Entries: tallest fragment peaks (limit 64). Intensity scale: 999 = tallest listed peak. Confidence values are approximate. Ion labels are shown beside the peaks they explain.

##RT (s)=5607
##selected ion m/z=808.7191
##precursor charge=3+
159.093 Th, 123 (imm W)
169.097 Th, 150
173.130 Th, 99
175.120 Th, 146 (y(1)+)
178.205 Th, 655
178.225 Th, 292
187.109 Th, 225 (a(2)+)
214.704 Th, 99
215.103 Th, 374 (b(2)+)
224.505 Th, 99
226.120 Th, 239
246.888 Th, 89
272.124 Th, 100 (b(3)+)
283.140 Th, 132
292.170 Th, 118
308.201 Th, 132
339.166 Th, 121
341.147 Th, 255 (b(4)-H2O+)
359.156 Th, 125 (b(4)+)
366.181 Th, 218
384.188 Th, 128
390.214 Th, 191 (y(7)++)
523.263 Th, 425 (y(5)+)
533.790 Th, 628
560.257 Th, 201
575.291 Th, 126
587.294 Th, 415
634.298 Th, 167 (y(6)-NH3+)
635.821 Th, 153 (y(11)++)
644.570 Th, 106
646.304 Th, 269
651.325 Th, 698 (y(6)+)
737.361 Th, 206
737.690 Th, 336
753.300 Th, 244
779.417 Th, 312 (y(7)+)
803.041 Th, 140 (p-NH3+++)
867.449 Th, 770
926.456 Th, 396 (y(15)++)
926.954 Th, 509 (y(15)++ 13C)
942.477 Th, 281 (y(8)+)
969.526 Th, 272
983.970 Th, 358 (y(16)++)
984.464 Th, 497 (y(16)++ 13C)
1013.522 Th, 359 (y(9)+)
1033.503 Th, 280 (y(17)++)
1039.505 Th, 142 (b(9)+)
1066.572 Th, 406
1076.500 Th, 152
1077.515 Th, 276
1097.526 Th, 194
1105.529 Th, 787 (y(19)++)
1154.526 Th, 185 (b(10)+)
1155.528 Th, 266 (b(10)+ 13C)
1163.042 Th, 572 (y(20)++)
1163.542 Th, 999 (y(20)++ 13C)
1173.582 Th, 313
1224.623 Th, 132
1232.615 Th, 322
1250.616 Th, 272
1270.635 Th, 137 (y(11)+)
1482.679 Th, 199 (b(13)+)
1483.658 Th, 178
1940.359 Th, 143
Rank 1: VDGSVDFYRDWAAYKQGFGSR (0.99)
Modified residues: none; Monoisotopic mass: 2423.1295 Da; Precursor error: +2.5 ppm; Share of listed intensity explained: 52%; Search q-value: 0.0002
Likely co-fragmented peptide: DHLHGPPLPQGTPPLLPM(ox)SC(cam)SR (3+, m/z 808.40): 366.181 -> b(3)+, 560.257 -> b(5)+, 753.300 -> y(6)+, 867.449 -> b(8)+, 1173.582 -> y(10)+

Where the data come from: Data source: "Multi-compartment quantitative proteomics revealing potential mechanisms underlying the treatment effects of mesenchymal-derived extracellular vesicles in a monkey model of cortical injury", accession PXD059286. Source species: Macaca mulatta. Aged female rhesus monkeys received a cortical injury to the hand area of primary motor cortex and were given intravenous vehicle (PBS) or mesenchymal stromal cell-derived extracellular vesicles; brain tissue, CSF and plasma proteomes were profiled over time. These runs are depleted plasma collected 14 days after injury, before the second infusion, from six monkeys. The sample: material: depleted plasma; health: cortical injury of primary motor cortex; time: 14 days after injury (before second infusion). Digestion of the proteins employed trypsin. The measurements used Orbitrap Fusion Lumos as the mass spectrometer and HCD for fragmentation.